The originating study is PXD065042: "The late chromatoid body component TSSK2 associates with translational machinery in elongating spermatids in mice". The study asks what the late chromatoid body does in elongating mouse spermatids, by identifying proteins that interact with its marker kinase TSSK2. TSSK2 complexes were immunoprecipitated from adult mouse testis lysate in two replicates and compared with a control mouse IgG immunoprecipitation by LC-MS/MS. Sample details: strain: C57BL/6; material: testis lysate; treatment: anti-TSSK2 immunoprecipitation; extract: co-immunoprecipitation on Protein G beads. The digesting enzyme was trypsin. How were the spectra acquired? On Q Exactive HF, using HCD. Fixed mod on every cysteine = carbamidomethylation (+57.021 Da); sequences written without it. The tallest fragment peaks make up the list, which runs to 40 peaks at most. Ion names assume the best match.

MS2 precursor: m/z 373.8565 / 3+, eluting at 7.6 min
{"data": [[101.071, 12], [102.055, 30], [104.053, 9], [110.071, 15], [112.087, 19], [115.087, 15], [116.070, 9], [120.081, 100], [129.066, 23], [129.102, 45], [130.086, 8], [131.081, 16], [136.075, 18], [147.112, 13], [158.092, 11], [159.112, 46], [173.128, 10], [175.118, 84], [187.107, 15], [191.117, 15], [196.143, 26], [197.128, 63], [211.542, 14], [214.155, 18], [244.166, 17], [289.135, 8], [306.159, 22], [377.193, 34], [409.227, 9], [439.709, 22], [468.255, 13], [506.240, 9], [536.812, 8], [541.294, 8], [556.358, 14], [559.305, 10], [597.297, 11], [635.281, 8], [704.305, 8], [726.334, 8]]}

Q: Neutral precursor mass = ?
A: With 1.00728 as the proton mass, (m/z − 1.00728) × 3 = 1118.548 Da.

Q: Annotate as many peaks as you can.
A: 101.071: a1, 102.055: imm. E, 104.053: imm. M, 112.087: imm. R-NH3, 158.092: y1-NH3, 175.118: y1, 214.155: a2, 289.135: y2-NH3, 306.159: y2, 377.193: y3, 439.709: y7²⁺, 468.255: b4-NH3, 506.240: y4, 597.297: b5-NH3, 635.281: y5, 726.334: b6-NH3

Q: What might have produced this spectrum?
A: QISREEAMR - 99%